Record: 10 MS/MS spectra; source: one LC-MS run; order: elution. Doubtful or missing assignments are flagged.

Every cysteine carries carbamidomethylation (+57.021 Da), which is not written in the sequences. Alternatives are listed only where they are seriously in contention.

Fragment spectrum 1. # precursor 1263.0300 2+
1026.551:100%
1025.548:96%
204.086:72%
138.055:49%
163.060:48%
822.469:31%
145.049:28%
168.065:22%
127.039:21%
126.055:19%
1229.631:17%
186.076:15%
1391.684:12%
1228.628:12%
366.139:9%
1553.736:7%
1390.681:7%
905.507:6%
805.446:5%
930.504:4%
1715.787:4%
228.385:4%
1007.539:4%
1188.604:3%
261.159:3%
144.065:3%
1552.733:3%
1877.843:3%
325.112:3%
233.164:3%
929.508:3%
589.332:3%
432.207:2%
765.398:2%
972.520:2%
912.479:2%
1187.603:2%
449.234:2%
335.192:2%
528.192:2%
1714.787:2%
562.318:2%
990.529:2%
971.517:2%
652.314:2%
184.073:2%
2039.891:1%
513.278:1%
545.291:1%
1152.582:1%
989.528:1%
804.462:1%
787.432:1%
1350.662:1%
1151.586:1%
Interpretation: LFLN[Glycan:HexNAc2Hex8]TSK
Estimated probability: 90%
Molecular formula: C102H169N11O61; Share of listed intensity explained: 70%; Measured neutral mass: 2524.045 Da
Assignments: 335.192 -> y3, 449.234 -> y4, 562.318 -> y5, 261.159 -> b2, 589.332 -> b5, 432.207 -> y4-NH3, 545.291 -> y5-NH3, 233.164 -> a2, 138.055 -> ox HexNAc fragment, 144.065 -> ox HexNAc fragment, 168.065 -> ox HexNAc-2H2O, 186.076 -> ox HexNAc-H2O, 204.086 -> ox HexNAc, 366.139 -> ox HexHexNAc, 513.278 -> Y1²⁺, 528.192 -> ox Hex2HexNAc, 822.469 -> Y0, 1025.548 -> Y1, 1228.628 -> Y2, 1390.681 -> Y3, 1552.733 -> Y4, 1714.787 -> Y5, 1026.551 -> Y1 iso1, 1229.631 -> Y2 iso1

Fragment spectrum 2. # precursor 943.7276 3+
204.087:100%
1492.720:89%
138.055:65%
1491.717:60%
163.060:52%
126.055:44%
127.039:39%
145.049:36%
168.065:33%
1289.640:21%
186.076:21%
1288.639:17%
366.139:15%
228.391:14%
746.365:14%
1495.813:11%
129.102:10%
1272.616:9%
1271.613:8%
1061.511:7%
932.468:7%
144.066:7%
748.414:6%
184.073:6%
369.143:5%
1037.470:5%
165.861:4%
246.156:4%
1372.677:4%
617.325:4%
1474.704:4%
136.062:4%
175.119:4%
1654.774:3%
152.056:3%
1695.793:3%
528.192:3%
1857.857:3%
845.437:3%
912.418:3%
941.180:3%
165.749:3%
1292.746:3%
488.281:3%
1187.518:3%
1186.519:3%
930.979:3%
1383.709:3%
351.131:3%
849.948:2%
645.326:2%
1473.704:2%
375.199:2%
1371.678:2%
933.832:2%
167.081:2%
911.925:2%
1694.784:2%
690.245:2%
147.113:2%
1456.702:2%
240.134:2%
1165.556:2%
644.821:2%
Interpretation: IN[Glycan:HexNAc2Hex7]ESVEELEAR
Estimated probability: 90%
Molecular formula: C111H185N17O67; Share of listed intensity explained: 61%; Measured neutral mass: 2828.161 Da
Assignments: 175.119 -> y1, 246.156 -> y2, 375.199 -> y3, 488.281 -> y4, 617.325 -> y5, 746.365 -> y6, 845.437 -> y7, 932.468 -> y8, 1061.511 -> y9, 138.055 -> ox HexNAc fragment, 144.066 -> ox HexNAc fragment, 168.065 -> ox HexNAc-2H2O, 186.076 -> ox HexNAc-H2O, 204.087 -> ox HexNAc, 366.139 -> ox HexHexNAc, 528.192 -> ox Hex2HexNAc, 644.821 -> Y0²⁺, 1288.639 -> Y0, 1491.717 -> Y1, 1694.784 -> Y2, 645.326 -> Y0²⁺ iso1, 1289.640 -> Y0 iso1, 1492.720 -> Y1 iso1, 1695.793 -> Y2 iso1

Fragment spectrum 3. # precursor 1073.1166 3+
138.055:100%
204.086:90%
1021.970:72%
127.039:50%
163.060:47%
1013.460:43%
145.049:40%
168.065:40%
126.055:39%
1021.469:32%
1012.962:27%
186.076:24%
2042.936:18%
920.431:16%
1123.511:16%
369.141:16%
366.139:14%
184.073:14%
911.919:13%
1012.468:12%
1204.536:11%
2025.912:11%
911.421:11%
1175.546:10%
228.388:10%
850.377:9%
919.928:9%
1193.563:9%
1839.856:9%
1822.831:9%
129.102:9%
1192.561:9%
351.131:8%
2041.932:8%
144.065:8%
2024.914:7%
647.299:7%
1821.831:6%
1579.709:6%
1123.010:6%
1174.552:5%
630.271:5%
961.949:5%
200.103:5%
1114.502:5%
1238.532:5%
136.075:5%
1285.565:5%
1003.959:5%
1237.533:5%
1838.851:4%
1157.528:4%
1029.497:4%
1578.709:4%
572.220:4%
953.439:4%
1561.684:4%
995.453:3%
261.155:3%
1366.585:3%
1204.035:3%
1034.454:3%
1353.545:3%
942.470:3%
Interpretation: QATYLLDHSYPSSDN[Glycan:HexNAc2Hex6]K
Estimated probability: 90%
Molecular formula: C132H205N23O69; Share of listed intensity explained: 56%; From protein: UDP-glucose:glycoprotein glucosyltransferase (LOC118262403, A0A9R0CUB4); Location: 173-188; Protein's organism: Spodoptera frugiperda; Measured neutral mass: 3216.328 Da
Assignments: 261.155 -> y2, 647.299 -> y6, 1034.454 -> y9, 200.103 -> b2, 942.470 -> b8, 1029.497 -> b9, 1192.561 -> b10, 1578.709 -> b14, 129.102 -> y1-H2O, 630.271 -> y6-NH3, 1012.468 -> b9-NH3, 1174.552 -> b10-H2O, 1175.546 -> b10-NH3, 1561.684 -> b14-NH3, 138.055 -> ox HexNAc fragment, 144.065 -> ox HexNAc fragment, 168.065 -> ox HexNAc-2H2O, 186.076 -> ox HexNAc-H2O, 204.086 -> ox HexNAc, 366.139 -> ox HexHexNAc, 919.928 -> Y0²⁺, 1021.469 -> Y1²⁺, 1123.010 -> Y2²⁺, 1204.035 -> Y3²⁺, 1838.851 -> Y0, 2041.932 -> Y1, 136.075 -> immonium Y, 920.431 -> Y0²⁺ iso1, 1021.970 -> Y1²⁺ iso1, 1193.563 -> b10 iso1, 1579.709 -> b14 iso1, 1839.856 -> Y0 iso1, 2042.936 -> Y1 iso1

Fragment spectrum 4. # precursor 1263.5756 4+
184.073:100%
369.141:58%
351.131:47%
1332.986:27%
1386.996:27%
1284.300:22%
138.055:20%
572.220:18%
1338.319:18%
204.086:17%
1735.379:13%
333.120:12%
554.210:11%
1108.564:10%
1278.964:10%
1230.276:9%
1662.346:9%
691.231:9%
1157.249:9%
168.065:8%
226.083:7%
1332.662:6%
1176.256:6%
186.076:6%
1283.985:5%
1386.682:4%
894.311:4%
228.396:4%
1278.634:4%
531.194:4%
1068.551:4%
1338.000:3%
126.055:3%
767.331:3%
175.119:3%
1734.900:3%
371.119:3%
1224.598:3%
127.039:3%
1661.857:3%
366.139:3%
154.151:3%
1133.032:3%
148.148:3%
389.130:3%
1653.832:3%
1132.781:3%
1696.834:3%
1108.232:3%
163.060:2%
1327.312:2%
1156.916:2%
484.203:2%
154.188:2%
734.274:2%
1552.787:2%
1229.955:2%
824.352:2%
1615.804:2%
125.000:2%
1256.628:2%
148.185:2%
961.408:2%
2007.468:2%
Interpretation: no confident match
Measured neutral mass: 5050.273 Da

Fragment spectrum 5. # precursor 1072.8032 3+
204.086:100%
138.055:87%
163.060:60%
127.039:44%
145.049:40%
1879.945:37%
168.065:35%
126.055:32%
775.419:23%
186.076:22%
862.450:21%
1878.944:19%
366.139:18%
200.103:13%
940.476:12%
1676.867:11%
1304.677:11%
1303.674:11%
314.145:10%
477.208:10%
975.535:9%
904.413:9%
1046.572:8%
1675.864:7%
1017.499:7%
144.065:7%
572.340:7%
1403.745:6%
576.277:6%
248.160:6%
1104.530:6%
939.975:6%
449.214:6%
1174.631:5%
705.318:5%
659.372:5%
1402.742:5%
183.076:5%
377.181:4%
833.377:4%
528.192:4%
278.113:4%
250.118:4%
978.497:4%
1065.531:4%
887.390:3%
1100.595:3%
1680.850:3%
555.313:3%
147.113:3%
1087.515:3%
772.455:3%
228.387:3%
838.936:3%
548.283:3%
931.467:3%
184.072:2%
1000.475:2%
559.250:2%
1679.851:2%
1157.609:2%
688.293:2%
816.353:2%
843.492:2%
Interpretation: AQNYVEQALSPN[Glycan:HexNAc2Hex7]LTK
Estimated probability: 90%
Molecular formula: C131H214N22O70; Share of listed intensity explained: 63%; Measured neutral mass: 3215.388 Da
Assignments: 147.113 -> y1, 248.160 -> y2, 572.340 -> y5, 659.372 -> y6, 772.455 -> y7, 843.492 -> y8, 1100.595 -> y10, 200.103 -> b2, 314.145 -> b3, 477.208 -> b4, 576.277 -> b5, 705.318 -> b6, 833.377 -> b7, 904.413 -> b8, 1017.499 -> b9, 1104.530 -> b10, 555.313 -> y5-NH3, 183.076 -> b2-NH3, 559.250 -> b5-NH3, 688.293 -> b6-NH3, 816.353 -> b7-NH3, 887.390 -> b8-NH3, 1000.475 -> b9-NH3, 449.214 -> a4, 548.283 -> a5, 138.055 -> ox HexNAc fragment, 144.065 -> ox HexNAc fragment, 168.065 -> ox HexNAc-2H2O, 186.076 -> ox HexNAc-H2O, 204.086 -> ox HexNAc, 366.139 -> ox HexHexNAc, 528.192 -> ox Hex2HexNAc, 939.975 -> Y1²⁺, 1675.864 -> Y0, 1878.944 -> Y1, 250.118 -> int(NY-CO), 278.113 -> int(NY), 377.181 -> int(NYV), 940.476 -> Y1²⁺ iso1, 1676.867 -> Y0 iso1, 1879.945 -> Y1 iso1

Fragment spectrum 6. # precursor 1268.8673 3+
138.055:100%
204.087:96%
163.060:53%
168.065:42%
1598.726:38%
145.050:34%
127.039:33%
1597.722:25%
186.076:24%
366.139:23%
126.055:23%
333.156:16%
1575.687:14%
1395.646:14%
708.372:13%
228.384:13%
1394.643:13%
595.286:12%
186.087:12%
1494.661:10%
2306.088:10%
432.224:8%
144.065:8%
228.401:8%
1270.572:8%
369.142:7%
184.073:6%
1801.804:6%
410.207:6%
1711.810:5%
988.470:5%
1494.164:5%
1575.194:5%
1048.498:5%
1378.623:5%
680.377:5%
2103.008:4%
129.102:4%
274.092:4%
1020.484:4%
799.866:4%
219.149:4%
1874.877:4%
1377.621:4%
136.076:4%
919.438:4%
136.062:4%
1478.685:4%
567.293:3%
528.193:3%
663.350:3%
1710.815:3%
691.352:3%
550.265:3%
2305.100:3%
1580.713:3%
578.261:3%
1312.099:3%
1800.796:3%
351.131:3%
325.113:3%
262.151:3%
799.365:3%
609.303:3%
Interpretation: unassigned
Measured neutral mass: 3803.580 Da

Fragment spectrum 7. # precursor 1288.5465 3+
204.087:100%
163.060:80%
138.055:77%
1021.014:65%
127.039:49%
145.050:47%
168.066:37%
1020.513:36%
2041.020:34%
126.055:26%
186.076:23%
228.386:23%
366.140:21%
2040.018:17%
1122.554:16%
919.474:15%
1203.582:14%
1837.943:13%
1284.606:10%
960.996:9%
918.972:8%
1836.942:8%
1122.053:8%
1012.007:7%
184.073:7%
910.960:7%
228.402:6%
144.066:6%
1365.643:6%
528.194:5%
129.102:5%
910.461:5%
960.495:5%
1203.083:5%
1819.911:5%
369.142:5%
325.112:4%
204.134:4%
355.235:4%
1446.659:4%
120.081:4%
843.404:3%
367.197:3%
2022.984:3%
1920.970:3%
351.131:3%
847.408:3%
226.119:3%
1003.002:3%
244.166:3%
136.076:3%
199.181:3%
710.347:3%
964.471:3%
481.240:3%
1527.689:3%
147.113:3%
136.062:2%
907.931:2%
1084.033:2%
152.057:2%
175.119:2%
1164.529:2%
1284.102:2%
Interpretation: LLQFNLFN[Glycan:HexNAc2Hex10]HTQNYGK
Estimated probability: 90%
Molecular formula: C161H251N25O83; Share of listed intensity explained: 61%; Measured neutral mass: 3862.618 Da
Assignments: 147.113 -> y1, 204.134 -> y2, 367.197 -> y3, 481.240 -> y4, 710.347 -> y6, 847.408 -> y7, 355.235 -> b3, 129.102 -> y1-H2O, 1203.582 -> y10-H2O, 199.181 -> a2, 138.055 -> ox HexNAc fragment, 144.066 -> ox HexNAc fragment, 168.066 -> ox HexNAc-2H2O, 186.076 -> ox HexNAc-H2O, 204.087 -> ox HexNAc, 366.140 -> ox HexHexNAc, 528.194 -> ox Hex2HexNAc, 918.972 -> Y0²⁺, 1020.513 -> Y1²⁺, 1122.053 -> Y2²⁺, 1203.083 -> Y3²⁺, 1284.102 -> Y4²⁺, 1836.942 -> Y0, 2040.018 -> Y1, 120.081 -> immonium F, 136.076 -> immonium Y, 919.474 -> Y0²⁺ iso1, 1021.014 -> Y1²⁺ iso1, 1122.554 -> Y2²⁺ iso1, 1837.943 -> Y0 iso1, 2041.020 -> Y1 iso1

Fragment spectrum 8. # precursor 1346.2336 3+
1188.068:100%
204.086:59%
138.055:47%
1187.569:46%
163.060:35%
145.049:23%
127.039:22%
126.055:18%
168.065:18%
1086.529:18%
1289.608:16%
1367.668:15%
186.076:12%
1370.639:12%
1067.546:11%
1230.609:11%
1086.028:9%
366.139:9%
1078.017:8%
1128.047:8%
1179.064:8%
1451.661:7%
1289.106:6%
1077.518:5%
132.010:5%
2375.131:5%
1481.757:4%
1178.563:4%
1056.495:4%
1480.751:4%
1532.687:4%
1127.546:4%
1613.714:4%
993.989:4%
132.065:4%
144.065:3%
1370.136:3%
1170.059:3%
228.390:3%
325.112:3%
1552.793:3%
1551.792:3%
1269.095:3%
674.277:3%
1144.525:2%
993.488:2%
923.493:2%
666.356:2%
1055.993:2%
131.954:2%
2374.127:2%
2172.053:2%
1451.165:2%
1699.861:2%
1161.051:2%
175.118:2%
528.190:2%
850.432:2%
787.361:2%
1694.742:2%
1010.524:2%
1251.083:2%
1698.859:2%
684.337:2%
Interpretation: AN[Glycan:HexNAc2Hex9]GTEFAIHYGSGSLSGFLSR at M+1
Estimated probability: 90%
Molecular formula: C166H259N29O86; Share of listed intensity explained: 71%; Measured neutral mass: 4035.679 Da (M+1 peak)
Assignments: 175.118 -> y1, 666.356 -> y6, 923.493 -> y9, 1010.524 -> y10, 1067.546 -> y11, 1230.609 -> y12, 1367.668 -> y13, 684.337 -> y13²⁺, 1480.751 -> y14, 1551.792 -> y15, 1698.859 -> y16, 993.488 -> y19²⁺, 674.277 -> b7-NH3, 787.361 -> b8-NH3, 138.055 -> ox HexNAc fragment, 144.065 -> ox HexNAc fragment, 168.065 -> ox HexNAc-2H2O, 186.076 -> ox HexNAc-H2O, 204.086 -> ox HexNAc, 366.139 -> ox HexHexNAc, 528.190 -> ox Hex2HexNAc, 1086.028 -> Y0²⁺, 1187.569 -> Y1²⁺, 1289.106 -> Y2²⁺, 1370.136 -> Y3²⁺, 1451.165 -> Y4²⁺, 2374.127 -> Y1, 993.989 -> y19²⁺ iso1, 1086.529 -> Y0²⁺ iso1, 1188.068 -> Y1²⁺ iso1, 1289.608 -> Y2²⁺ iso1, 1370.639 -> Y3²⁺ iso1, 1451.661 -> Y4²⁺ iso1, 1481.757 -> y14 iso1, 1552.793 -> y15 iso1, 1699.861 -> y16 iso1, 2375.131 -> Y1 iso1

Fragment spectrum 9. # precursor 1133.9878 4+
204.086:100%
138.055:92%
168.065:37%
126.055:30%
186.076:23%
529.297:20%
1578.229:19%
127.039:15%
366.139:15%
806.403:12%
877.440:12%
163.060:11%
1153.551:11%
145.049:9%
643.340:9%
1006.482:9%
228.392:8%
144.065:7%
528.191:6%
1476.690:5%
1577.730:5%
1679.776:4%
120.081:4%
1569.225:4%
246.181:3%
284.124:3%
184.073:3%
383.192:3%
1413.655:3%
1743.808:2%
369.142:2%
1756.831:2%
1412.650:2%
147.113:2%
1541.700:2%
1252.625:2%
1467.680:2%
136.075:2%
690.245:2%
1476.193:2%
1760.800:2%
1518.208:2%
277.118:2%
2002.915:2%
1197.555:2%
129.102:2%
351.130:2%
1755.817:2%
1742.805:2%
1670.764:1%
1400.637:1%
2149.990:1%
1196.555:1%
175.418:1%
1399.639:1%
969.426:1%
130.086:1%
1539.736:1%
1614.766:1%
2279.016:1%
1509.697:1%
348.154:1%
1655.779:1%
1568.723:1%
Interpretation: none found
Measured neutral mass: 4531.922 Da

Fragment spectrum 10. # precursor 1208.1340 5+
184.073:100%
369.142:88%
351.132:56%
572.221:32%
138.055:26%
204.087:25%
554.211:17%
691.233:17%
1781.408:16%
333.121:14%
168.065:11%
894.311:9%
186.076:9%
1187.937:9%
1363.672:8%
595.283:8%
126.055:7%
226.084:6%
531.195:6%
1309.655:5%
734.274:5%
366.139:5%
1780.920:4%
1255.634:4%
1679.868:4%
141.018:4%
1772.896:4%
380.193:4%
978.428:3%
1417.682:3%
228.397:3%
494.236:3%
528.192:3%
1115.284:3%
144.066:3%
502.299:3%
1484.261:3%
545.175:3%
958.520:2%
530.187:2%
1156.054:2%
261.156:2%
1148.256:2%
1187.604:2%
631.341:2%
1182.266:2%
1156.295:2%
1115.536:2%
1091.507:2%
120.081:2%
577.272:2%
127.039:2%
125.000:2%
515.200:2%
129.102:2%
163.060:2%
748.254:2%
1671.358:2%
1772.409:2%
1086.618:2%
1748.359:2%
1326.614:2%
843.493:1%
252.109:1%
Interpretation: none found
Measured neutral mass: 6035.634 Da

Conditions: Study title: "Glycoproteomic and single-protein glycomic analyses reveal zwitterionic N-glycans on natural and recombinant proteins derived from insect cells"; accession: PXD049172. Species in the dataset: Spodoptera frugiperda and Trichoplusia ni. Sf9 cells grown 4 days in plain IPL-41 medium, lysed in urea, reduced, alkylated and trypsin-digested; C18-SPE cleanup, then IP-HILIC (TSK-Amide 80) glycopeptide fractionation; data-dependent nanoLC-ESI-MS/MS on an Orbitrap Exploris 480. The sample: strain: Sf9; material: whole cell lysate; medium: IPL-41 medium without additives; time: 4 days; extract: tryptic glycopeptides, IP-HILIC enriched; fraction: IP-HILIC fraction 35. Proteins were digested with trypsin. Data were collected on Orbitrap Exploris 480.